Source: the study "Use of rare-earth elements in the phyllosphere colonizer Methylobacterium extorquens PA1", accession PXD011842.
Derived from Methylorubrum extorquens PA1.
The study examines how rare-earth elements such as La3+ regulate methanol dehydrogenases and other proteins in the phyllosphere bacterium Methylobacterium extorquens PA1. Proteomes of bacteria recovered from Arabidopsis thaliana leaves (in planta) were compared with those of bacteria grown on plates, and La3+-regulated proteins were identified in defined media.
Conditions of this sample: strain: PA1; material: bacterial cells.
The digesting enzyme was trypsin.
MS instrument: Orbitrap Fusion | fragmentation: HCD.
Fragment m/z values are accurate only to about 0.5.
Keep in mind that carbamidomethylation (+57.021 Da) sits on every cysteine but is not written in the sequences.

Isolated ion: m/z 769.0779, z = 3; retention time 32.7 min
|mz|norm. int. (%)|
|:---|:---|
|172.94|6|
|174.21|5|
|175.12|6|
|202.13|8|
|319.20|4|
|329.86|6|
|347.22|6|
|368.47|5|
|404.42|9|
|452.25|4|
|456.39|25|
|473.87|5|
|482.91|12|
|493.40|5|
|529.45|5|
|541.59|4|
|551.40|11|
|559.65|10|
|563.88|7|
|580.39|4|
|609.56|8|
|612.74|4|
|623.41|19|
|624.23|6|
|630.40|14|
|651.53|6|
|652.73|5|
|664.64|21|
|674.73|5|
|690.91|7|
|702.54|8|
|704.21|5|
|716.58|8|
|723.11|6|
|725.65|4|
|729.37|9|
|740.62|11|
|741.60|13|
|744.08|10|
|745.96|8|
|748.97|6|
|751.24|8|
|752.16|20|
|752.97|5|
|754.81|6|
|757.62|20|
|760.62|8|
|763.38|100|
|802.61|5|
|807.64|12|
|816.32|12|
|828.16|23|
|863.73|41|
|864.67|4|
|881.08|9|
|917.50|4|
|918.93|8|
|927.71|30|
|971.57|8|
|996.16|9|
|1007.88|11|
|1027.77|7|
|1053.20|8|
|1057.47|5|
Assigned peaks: y1 (175.12), y8++ (482.91), y9++ (551.40), y12++ (723.11), y14++ (828.16), y15++ (863.73), y16++ (927.71), y17++ (996.16), y17+++ (664.64), y18++ (1053.20), b4 (452.25), b5 (580.39), a6 (623.41), precursor-H2O+++ (763.38)
Rank 1: SLNHQAPLTIEHPPVERNPR 0.90
Formula: C100H161N33O30
Backbone bonds with an ion: 9 of 19
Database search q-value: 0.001
Precursor neutral mass: 2304.212 Da